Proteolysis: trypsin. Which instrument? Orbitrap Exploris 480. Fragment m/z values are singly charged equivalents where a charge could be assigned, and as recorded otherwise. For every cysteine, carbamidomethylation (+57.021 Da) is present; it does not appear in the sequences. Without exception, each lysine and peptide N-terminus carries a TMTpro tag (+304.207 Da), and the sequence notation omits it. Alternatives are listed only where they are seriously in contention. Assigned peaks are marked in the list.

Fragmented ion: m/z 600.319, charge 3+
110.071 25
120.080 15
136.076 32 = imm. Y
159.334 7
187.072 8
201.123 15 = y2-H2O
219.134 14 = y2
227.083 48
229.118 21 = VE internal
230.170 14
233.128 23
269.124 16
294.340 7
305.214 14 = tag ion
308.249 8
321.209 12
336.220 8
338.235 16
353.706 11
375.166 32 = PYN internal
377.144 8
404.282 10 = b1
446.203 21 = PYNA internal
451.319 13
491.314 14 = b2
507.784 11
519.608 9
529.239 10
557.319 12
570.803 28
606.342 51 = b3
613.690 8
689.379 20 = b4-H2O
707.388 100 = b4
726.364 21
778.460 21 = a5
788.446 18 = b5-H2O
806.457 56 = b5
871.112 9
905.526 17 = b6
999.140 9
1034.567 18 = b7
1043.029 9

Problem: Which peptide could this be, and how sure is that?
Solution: VSDTVVEPYNATLS
Match confidence: near certain